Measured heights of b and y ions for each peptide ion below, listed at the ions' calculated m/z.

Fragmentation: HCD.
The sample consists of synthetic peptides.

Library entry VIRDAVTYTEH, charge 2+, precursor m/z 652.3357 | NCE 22
(156.0768,778) <y1>, (285.1194,149) <y2>, (386.1670,146) <y3>, (549.2303,41) <y4>, (650.2780,133) <y5>, (654.3933,147) <b6>, (755.4410,91) <b7>, (918.5043,168) <b8>, (1019.5520,221) <b9>, (1148.5946,999) <b10>

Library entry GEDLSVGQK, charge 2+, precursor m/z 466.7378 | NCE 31
(147.1128,144) <y1>, (187.0713,600) <b2>, (275.1714,66) <y2>, (302.0983,502) <b3>, (332.1928,552) <y3>, (431.2613,262) <y4>, (502.2144,11) <b5>, (518.2933,840) <y5>, (631.3774,343) <y6>, (746.4043,999) <y7>

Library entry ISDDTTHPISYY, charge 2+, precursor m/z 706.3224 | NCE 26
(182.0812,999) <y1>, (201.1234,487) <b2>, (316.1503,62) <b3>, (345.1445,490) <y2>, (431.1772,99) <b4>, (432.1765,137) <y3>, (434.1958,31) <b8++>, (490.7378,43) <b9++>, (532.2249,38) <b5>, (534.2538,124) <b10++>,
(606.2644,87) <y10++>, (615.7855,107) <b11++>, (633.2726,18) <b6>, (642.3134,364) <y5>, (649.7804,31) <y11++>, (770.3315,341) <b7>, (779.3723,93) <y6>, (867.3843,294) <b8>, (880.4199,125) <y7>, (980.4683,433) <b9>,
(981.4677,285) <y8>, (1067.5004,474) <b10>, (1096.4945,168) <y9>, (1211.5215,667) <y10>, (1230.5637,289) <b11>, (1298.5536,780) <y11>

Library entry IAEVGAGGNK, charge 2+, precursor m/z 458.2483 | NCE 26
(147.1128,10) <y1>, (185.1284,727) <b2>, (252.1323,23) <y6++>, (261.1557,21) <y2>, (301.6665,10) <y7++>, (314.1711,415) <b3>, (318.1772,30) <y3>, (366.1878,22) <y8++>, (375.1987,146) <y4>, (401.7063,24) <y9++>,
(413.2395,70) <b4>, (446.2358,86) <y5>, (470.2609,9) <b5>, (503.2572,748) <y6>, (541.2980,10) <b6>, (598.3195,3) <b7>, (602.3256,480) <y7>, (731.3682,999) <y8>, (769.3839,2) <b9>, (802.4053,644) <y9>

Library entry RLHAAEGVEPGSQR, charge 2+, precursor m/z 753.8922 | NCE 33
(175.1190,286) <y1>, (270.1924,54) <b2>, (303.1775,31) <y2>, (368.1985,22) <b7++>, (407.2514,39) <b3>, (447.2310,23) <y4>, (478.2885,30) <b4>, (482.2540,27) <b9++>, (544.2838,999) <y5>, (549.3256,38) <b5>,
(619.2996,121) <y12++>, (673.3264,44) <y6>, (675.8417,38) <y13++>, (678.3682,217) <b6>, (735.3896,25) <b7>, (829.4163,271) <y8>, (834.4581,93) <b8>, (958.4589,51) <y9>, (963.5007,845) <b9>, (1029.4960,105) <y10>,
(1100.5331,114) <y11>, (1117.5748,29) <b11>, (1204.6069,34) <b12>, (1237.5920,93) <y12>, (1332.6655,105) <b13>, (1350.6760,129) <y13>

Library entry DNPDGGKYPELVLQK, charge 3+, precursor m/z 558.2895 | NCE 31
(147.1128,160) <y1>, (230.0771,383) <b2>, (244.1656,46) <y4++>, (275.1714,125) <y2>, (388.2554,193) <y3>, (413.7553,361) <y7++>, (487.3239,147) <y4>, (495.2870,45) <y8++>, (587.8452,16) <y10++>, (600.4079,180) <y5>,
(616.3559,316) <y11++>, (673.8694,467) <y12++>, (722.3958,999) <y13++>, (729.4505,96) <y6>, (779.4172,14) <y14++>, (826.5033,484) <y7>, (989.5666,175) <y8>, (1231.7045,16) <y11>

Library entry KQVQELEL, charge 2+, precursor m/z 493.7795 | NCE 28
(132.1019,973) <y1>, (242.6475,35) <b4++>, (261.1445,163) <y2>, (307.1689,112) <b5++>, (356.2292,150) <b3>, (428.2322,87) <b7++>, (484.2878,133) <b4>, (613.3304,694) <b5>, (631.3297,53) <y5>, (726.4145,788) <b6>,
(855.4570,999) <b7>

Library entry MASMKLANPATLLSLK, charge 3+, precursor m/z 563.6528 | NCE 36
(147.1128,339) <y1>, (203.0849,428) <b2>, (260.1969,232) <y2>, (290.1169,181) <b3>, (347.2289,523) <y3>, (421.7709,204) <y8++>, (460.3130,430) <y4>, (549.2524,34) <b5>, (573.3970,271) <y5>, (634.9005,142) <y12++>,
(662.3364,170) <b6>, (674.4447,961) <y6>, (733.3735,250) <b7>, (745.4818,329) <y7>, (842.5346,999) <y8>, (847.4164,421) <b8>, (956.5775,207) <y9>, (1027.6146,321) <y10>, (1140.6987,222) <y11>

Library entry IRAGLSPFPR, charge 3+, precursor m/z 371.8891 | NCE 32
(136.5895,8) <y2++>, (175.1190,313) <y1>, (199.6292,6) <b4++>, (210.1237,10) <y3++>, (258.6501,300) <y4++>, (270.1924,73) <b2>, (272.1717,810) <y2>, (299.6872,46) <b6++>, (302.1661,9) <y5++>, (341.2296,21) <b3>,
(348.2136,22) <b7++>, (398.2510,410) <b4>, (419.2401,457) <y3>, (500.7880,10) <y9++>, (511.3351,534) <b5>, (516.2929,999) <y4>, (598.3671,272) <b6>, (603.3250,67) <y5>

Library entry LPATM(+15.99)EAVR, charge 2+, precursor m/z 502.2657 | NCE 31
(175.1190,48) <y1>, (211.1441,87) <b2>, (282.1812,29) <b3>, (445.7237,999) <y8++>, (474.2671,25) <y4>, (621.3025,43) <y5>, (722.3502,127) <y6>, (793.3873,215) <y7>, (890.4400,126) <y8>

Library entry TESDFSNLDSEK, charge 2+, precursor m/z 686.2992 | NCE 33
(147.1128,173) <y1>, (231.0975,999) <b2>, (276.1554,51) <y2>, (318.1296,105) <b3>, (363.1874,301) <y3>, (433.1565,158) <b4>, (470.2245,23) <y8++>, (478.2144,286) <y4>, (580.2249,14) <b5>, (591.2985,155) <y5>,
(705.3414,231) <y6>, (792.3734,609) <y7>, (939.4418,532) <y8>, (1054.4688,225) <y9>, (1141.5007,771) <y10>, (1270.5433,25) <y11>

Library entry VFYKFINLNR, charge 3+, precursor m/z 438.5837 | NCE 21
(175.1190,9) <y1>, (201.6266,3) <y3++>, (247.1441,149) <b2>, (258.6481,5) <y4++>, (289.1619,34) <y2>, (388.7243,2) <y6++>, (402.2459,58) <y3>, (452.7718,153) <y7++>, (456.7525,6) <b7++>, (516.2889,115) <y4>,
(534.3035,999) <y8++>, (538.3024,4) <b4>, (607.8376,879) <y9++>, (629.3729,80) <y5>, (685.3708,18) <b5>, (776.4413,232) <y6>, (798.4549,8) <b6>, (904.5363,21) <y7>, (912.4978,6) <b7>

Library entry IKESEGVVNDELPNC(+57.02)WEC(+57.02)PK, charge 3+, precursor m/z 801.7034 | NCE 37
(147.1128,187) <y1>, (242.1863,118) <b2>, (244.1656,694) <y2>, (371.2289,116) <b3>, (404.1962,824) <y3>, (440.1780,44) <y6++>, (458.2609,33) <b4>, (478.7560,13) <b9++>, (533.2388,431) <y4>, (536.2695,43) <b10++>,
(545.7259,434) <y8++>, (587.3035,89) <b5>, (644.3250,94) <b6>, (719.3181,306) <y5>, (743.3934,398) <b7>, (842.4618,214) <b8>, (879.3488,372) <y6>, (956.5048,60) <b9>, (993.3917,409) <y7>, (1071.5317,164) <b10>,
(1090.4445,999) <y8>, (1200.5742,152) <b11>, (1203.5286,67) <y9>, (1313.6583,31) <b12>